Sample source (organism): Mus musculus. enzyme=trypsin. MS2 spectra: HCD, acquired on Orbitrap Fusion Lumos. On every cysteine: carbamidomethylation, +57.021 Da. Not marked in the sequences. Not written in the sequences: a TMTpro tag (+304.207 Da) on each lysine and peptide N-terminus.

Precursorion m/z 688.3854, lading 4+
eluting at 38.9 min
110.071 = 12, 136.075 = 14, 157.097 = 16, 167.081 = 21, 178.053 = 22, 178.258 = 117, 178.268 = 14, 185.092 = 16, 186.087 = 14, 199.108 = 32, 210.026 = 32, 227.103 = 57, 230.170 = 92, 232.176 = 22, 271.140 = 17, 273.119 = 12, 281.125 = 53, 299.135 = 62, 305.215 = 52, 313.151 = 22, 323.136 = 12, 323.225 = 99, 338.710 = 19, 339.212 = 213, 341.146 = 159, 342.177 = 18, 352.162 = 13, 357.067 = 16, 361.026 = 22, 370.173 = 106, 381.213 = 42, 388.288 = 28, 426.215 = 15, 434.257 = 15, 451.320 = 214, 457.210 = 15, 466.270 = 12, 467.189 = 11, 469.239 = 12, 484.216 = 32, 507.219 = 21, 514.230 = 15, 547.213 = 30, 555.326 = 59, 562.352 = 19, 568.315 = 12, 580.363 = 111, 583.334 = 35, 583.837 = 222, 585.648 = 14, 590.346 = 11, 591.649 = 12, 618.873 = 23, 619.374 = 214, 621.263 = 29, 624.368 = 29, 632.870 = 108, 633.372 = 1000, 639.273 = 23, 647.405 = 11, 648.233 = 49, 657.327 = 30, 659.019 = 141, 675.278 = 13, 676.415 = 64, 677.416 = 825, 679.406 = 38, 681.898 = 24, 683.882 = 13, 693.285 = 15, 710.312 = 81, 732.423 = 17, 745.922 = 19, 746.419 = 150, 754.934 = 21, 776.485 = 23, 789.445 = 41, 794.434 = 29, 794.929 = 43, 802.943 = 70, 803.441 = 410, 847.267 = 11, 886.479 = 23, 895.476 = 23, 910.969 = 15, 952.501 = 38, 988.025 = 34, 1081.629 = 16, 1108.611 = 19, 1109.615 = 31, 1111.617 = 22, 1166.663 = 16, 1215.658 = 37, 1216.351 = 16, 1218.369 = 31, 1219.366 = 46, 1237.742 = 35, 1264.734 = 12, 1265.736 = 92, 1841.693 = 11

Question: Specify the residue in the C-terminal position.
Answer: K = lysine.

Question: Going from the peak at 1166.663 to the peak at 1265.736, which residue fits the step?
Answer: Gap 99.073: valine (V), residue mass 99.068.

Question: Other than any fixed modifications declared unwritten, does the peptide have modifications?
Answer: No, nothing to report.

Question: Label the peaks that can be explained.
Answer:
y1 +K	451.320
y2 +E	580.363
y3 +P	677.416
y3++	339.212
y4 +V	776.485
b1 +E	434.257
b4++ +KNE	555.326
b5 +G	1166.663
b5++	583.837
b6 +V	1265.736
b6++	633.372
b7++ +P	681.898
b8++ +E	746.419
b9++ +N	803.441
b11++ +PS	895.476
b12++ +N	952.501
b13++ +A	988.025
y2-H2O	562.352
b6-H2O++	624.368
b9-H2O++	794.434
b9-NH3++	794.929
b11-H2O++	886.479
a6	1237.742
prec-H2O++++	683.882
internal GV	157.097
internal PS-H2O	167.081
internal PS	185.092
internal NA	186.087
internal PE-CO	199.108
internal PE	227.103
internal SNA	273.119
internal NPS-H2O	281.125
internal NPS	299.135
internal PEN-H2O	323.136
internal PEN	341.146
internal PSNA	370.173
internal PSNAV	469.239
internal PENPSN	639.273
whole tag	305.215

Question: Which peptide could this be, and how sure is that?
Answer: {"EKNEGVPENPSNAVPEK": "99%"}

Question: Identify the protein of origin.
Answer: Small ribosomal subunit protein uS15m (Mrps15, Q9DC71), residues 238 to 254.

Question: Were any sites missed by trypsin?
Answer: 1, namely after K2.

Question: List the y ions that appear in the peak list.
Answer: y1, y2, y3 and y4.

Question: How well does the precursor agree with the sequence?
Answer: Theoretical m/z 688.3840; mass error +2.1 ppm.